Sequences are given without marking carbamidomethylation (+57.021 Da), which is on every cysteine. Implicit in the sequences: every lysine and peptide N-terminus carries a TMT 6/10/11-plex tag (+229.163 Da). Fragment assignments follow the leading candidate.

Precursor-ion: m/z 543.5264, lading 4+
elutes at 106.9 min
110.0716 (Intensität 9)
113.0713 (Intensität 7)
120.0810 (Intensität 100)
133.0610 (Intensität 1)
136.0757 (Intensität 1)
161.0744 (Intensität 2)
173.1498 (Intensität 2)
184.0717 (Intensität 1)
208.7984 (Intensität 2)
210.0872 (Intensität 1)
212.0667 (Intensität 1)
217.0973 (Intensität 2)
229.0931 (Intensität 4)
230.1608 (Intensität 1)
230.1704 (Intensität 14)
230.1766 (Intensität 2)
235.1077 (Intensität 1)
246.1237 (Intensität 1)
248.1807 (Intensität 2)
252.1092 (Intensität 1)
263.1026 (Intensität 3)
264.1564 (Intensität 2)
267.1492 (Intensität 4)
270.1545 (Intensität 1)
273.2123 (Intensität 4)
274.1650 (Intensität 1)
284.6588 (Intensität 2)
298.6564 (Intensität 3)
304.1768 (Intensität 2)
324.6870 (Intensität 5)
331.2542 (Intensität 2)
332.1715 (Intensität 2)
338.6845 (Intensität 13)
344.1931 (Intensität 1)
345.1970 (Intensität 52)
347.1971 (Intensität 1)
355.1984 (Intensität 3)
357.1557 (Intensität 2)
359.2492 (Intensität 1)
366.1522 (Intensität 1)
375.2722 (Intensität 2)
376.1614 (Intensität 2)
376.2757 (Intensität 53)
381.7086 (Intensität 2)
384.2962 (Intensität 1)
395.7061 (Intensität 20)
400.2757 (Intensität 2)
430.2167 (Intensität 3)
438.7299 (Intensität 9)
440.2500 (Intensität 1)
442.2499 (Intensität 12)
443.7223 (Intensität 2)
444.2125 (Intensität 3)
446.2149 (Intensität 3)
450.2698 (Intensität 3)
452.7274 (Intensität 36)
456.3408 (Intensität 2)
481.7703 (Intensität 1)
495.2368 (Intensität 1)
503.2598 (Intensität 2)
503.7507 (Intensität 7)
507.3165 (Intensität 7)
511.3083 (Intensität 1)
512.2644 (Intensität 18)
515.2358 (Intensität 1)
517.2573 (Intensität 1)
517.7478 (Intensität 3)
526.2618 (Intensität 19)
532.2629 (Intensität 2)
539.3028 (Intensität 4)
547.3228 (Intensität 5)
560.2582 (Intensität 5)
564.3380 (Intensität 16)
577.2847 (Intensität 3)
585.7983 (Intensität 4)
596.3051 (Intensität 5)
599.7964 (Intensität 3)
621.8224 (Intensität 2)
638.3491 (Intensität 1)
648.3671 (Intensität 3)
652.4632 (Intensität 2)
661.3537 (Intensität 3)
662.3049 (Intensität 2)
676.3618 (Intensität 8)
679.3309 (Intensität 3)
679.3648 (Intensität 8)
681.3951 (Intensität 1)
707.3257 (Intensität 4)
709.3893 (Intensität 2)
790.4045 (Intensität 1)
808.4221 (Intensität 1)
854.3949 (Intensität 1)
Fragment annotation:
376.28	y1 +K
507.32	y2 +M
564.34	y3 +G
679.36	y4 +D
577.28	y12³⁺
345.20	b1 +D
442.25	b2 +P
539.30	b3 +P
676.36	b4 +H
338.68	b4²⁺
790.40	b5 +N
395.71	b5²⁺
452.73	b6²⁺ +N
526.26	b7²⁺ +F
599.80	b8²⁺ +F
359.25	y1-NH3
661.35	y4-H2O
808.42	y5-H2O
443.72	b6-H2O²⁺
444.21	b6-NH3²⁺
517.26	b7-H2O²⁺
517.75	b7-NH3²⁺
511.31	a3
648.37	a4
229.09	internal NN
235.11	internal FD-CO
252.11	internal HN
263.10	internal FD
332.17	internal PPH
366.15	internal HNN
376.16	internal NNF
446.21	internal PPHN
560.26	internal PPHNN
707.33	internal PPHNNF
110.07	imm H
120.08	imm F
230.17	intact tag
Assignment: DPPHNNFFFFDGMK (99%)
Modifications: only the fixed ones
Formula: C97[13C]8H145N21[15N]2O25S
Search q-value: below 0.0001
Source protein: SUMO-activating enzyme subunit 1 (SAE1, Q9UBE0)
Residues: 322-335
Order not fixed by the main ion series: none

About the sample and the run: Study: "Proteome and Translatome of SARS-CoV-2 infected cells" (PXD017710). Taxonomy: Homo sapiens. Conditions of this sample: run type: fraction series; material: cells; fraction: 6. Proteolysis was carried out with trypsin. Recorded with HCD fragmentation (instrument: Q Exactive HF).